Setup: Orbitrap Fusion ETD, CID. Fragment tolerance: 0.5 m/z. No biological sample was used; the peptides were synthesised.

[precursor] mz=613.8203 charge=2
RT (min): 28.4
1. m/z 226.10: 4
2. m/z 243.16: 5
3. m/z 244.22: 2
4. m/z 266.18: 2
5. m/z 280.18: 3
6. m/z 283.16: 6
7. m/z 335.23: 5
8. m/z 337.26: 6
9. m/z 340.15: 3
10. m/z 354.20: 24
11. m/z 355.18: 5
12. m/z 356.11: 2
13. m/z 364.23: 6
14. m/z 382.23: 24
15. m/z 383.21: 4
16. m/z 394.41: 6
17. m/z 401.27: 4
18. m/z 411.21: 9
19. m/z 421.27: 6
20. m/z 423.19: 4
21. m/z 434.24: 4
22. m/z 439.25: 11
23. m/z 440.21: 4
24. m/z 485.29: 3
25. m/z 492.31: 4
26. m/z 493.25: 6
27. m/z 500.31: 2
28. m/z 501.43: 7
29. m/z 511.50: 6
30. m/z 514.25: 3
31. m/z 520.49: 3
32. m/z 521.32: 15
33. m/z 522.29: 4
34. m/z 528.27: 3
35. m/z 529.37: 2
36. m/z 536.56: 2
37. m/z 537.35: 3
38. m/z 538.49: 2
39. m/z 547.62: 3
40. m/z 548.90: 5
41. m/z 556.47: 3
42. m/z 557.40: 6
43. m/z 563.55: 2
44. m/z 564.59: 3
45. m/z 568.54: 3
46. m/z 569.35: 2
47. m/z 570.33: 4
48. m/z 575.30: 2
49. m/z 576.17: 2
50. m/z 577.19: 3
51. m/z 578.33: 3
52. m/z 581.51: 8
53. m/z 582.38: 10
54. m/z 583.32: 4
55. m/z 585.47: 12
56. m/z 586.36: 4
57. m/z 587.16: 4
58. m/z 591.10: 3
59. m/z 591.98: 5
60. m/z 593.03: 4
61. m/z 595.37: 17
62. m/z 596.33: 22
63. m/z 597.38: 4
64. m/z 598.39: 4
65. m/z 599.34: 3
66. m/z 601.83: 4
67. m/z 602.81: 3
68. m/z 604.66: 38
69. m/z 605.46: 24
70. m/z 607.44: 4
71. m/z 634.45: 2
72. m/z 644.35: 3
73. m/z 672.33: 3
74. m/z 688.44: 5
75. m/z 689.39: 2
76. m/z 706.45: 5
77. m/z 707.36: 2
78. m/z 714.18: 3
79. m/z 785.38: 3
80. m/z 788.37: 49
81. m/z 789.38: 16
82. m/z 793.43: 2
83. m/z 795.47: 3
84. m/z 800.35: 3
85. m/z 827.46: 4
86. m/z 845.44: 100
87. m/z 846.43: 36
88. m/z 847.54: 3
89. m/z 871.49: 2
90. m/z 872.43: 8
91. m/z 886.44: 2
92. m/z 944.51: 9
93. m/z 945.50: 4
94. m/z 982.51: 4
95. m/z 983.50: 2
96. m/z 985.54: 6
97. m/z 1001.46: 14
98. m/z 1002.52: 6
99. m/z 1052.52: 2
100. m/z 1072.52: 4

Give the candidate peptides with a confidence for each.
GPAGVGPGLSVC(cam)R 99%

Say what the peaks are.
335.23	y2
434.24	y3
521.32	y4
788.37	y7
845.44	y8
944.51	y9
1001.46	y10
1072.52	y11
585.47	y12 2+
226.10	b3
283.16	b4
382.23	b5
439.25	b6
706.45	b9
793.43	b10
1052.52	b12
827.46	y8-H2O
364.23	b5-H2O
421.27	b6-H2O
575.30	b8-H2O
688.44	b9-H2O
354.20	a5
411.21	a6
604.66	p-H2O 2+
383.21	b5 M+1
440.21	b6 M+1
522.29	y4 M+1
689.39	b9-H2O M+1
707.36	b9 M+1
789.38	y7 M+1
846.43	y8 M+1
945.50	y9 M+1
1002.52	y10 M+1

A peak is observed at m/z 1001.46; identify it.
The ion at m/z 1001.46 is y10, corresponding to the last 10 residues (GVGPGLSVCR), charge 1+.

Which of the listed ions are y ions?
y2, y3, y4, y7, y8, y9, y10, y11 and y12.